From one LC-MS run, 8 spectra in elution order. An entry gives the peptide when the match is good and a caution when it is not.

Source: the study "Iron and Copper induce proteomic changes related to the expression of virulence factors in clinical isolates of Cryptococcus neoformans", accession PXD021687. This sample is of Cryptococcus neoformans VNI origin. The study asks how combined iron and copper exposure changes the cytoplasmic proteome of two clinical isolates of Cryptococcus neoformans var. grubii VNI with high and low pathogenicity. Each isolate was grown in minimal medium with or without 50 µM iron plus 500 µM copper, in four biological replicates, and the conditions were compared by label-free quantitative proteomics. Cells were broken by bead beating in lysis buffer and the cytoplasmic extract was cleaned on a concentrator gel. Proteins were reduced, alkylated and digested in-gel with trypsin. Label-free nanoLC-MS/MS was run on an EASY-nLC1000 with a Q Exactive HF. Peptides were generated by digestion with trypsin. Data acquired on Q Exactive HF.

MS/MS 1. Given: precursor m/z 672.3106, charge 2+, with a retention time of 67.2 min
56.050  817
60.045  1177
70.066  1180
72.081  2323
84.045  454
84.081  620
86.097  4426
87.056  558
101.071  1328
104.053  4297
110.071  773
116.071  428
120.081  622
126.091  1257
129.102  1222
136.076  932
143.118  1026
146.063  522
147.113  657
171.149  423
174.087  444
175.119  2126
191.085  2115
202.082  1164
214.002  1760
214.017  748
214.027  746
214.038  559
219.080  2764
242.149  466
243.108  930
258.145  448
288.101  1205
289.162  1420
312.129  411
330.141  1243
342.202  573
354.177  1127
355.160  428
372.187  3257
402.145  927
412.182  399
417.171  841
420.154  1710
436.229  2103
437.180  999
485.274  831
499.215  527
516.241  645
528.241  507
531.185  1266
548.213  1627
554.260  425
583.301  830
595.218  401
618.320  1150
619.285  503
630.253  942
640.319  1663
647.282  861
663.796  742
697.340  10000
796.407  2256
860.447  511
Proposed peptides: not identified

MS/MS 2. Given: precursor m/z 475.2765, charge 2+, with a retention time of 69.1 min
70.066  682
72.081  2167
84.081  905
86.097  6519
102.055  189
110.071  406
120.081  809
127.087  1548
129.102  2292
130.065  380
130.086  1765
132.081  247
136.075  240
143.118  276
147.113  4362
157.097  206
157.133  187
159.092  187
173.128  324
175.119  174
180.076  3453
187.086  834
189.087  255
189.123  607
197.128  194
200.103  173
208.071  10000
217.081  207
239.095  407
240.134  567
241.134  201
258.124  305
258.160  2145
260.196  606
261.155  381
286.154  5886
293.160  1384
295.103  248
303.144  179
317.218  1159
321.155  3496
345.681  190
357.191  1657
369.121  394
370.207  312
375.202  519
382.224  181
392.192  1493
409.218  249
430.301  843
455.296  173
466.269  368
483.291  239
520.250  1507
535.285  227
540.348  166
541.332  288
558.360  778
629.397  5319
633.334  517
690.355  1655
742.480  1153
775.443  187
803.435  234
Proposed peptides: no confident match

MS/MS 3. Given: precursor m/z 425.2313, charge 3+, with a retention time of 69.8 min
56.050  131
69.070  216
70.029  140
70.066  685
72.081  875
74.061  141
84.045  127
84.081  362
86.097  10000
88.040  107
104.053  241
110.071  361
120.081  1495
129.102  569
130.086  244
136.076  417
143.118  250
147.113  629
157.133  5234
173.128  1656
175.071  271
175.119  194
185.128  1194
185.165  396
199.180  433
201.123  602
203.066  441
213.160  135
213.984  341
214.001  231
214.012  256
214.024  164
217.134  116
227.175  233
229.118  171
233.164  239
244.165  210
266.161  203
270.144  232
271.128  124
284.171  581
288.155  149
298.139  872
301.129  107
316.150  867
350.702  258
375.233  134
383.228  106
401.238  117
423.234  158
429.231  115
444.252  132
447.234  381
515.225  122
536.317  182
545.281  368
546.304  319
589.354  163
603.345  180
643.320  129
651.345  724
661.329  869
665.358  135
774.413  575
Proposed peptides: no peptide assigned

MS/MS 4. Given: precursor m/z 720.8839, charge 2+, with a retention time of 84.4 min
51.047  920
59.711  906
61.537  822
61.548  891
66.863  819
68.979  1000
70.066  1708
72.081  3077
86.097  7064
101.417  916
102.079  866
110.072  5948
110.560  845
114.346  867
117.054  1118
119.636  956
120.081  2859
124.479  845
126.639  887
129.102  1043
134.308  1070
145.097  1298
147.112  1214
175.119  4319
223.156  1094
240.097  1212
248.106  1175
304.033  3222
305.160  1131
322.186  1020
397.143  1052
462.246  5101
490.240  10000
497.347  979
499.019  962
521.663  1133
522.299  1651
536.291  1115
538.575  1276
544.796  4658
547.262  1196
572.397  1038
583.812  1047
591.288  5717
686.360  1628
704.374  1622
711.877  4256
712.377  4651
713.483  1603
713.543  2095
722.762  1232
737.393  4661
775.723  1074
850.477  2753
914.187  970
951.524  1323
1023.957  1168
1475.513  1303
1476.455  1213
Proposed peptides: no confident match

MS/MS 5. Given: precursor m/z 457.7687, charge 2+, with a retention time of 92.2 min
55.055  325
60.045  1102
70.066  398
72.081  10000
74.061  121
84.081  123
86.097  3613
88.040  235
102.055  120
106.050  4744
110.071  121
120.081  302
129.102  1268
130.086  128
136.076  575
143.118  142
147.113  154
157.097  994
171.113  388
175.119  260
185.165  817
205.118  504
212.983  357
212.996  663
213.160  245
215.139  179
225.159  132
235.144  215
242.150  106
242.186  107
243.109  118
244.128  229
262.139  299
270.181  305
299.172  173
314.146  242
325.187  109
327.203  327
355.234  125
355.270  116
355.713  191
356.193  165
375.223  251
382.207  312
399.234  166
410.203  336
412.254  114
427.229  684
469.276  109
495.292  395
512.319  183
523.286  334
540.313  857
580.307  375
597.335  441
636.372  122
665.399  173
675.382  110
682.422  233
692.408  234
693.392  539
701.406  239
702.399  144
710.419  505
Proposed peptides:
* VAAQIGLDK	35%
* something unlisted	65%
Fragment assignments: 72.081: imm. V, 86.097: imm. L/I, 129.102: y1-H2O+, 540.313: b6+, 171.113: b2+, 523.286: b6-NH3+, 262.139: y2+, 375.223: y3+, 88.040: imm. D, 244.128: y2-H2O+, 512.319: a6+, 299.172: internal QIG, 147.113: y1+, 143.118: a2+, 130.086: y1-NH3+, 84.081: imm. K-NH3, 636.372: b7-NH3+, 412.254: internal QIGL, 242.150: b3+

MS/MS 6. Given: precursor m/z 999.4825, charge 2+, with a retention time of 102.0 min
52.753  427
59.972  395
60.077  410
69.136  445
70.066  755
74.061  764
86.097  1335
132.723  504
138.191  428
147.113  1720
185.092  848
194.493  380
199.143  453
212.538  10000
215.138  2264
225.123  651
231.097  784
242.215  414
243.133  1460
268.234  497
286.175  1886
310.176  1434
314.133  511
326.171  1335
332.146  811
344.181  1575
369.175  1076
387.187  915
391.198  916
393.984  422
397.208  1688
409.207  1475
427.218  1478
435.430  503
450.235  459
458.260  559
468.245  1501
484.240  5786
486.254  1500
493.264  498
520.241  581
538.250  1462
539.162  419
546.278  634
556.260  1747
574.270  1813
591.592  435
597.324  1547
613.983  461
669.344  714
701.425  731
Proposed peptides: unidentified

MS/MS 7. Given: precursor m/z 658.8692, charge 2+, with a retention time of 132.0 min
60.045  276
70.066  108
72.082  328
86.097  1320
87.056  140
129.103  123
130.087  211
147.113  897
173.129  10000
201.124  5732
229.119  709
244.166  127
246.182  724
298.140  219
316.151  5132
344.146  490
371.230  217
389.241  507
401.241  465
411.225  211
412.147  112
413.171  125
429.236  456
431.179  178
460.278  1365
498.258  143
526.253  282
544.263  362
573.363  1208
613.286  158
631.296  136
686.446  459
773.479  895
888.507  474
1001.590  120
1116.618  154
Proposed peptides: no peptide assigned

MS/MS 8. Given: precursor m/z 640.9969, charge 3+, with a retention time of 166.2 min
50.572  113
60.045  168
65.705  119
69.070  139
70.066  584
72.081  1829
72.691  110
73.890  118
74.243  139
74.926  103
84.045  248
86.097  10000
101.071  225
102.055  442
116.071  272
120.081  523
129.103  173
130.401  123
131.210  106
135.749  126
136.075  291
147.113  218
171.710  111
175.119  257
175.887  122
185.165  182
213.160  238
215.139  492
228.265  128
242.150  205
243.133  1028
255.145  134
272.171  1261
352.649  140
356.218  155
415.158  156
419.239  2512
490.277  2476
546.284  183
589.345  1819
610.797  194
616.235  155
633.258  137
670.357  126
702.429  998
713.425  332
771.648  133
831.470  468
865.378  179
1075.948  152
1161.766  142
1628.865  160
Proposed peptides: none found